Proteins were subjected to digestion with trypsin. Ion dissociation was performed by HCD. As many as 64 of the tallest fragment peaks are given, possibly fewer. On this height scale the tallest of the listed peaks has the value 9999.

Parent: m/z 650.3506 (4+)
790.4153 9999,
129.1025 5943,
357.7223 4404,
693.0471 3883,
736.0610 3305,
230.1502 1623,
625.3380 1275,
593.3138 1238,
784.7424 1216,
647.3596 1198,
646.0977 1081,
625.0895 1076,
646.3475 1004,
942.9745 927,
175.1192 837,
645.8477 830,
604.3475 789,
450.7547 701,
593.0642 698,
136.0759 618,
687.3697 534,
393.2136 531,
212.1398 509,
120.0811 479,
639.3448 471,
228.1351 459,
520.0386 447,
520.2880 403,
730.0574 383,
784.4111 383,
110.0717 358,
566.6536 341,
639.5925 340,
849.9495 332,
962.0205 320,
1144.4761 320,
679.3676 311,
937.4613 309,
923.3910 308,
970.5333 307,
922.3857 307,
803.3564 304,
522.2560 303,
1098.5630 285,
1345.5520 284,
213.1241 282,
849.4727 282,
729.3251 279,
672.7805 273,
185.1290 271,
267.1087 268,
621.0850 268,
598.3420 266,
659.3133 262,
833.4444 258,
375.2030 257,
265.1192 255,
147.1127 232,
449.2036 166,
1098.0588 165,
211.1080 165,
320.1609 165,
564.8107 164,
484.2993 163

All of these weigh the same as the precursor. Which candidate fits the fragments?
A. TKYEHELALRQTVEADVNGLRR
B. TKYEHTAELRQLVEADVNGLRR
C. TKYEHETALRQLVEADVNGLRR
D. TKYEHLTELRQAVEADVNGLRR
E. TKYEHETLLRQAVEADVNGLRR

Option A. Counting the matched b and y ions gives 19 for A, 15 for B, 16 for C, 15 for D and 16 for E.

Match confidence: high
Matched peaks:
175.1192 → y1
357.7223 → y6^2
450.7547 → y8^2
564.8107 → y10^2
679.3676 → y12^2
849.4727 → y15^2
566.6536 → y15^3
604.3475 → y16^3
970.5333 → y17^2
647.3596 → y17^3
693.0471 → y18^3
736.0610 → y19^3
790.4153 → y20^3
593.0642 → y20^4
625.0895 → y21^4
230.1502 → b2
393.2136 → b3
522.2560 → b4
659.3133 → b5
849.9495 → b14^2
942.9745 → b16^2
484.2993 → y4-17
598.3420 → y5-17
962.0205 → y17-17^2
212.1398 → b2-18
213.1241 → b2-17
375.2030 → b3-18
645.8477 → precursor-18^4
646.0977 → precursor-17^4
185.1290 → int. LA
267.1087 → int. EH
110.0717 → imm(H)
136.0759 → imm(Y)
593.3138 → y20^4+i
625.3380 → y21^4+i
646.3475 → precursor-17^4+i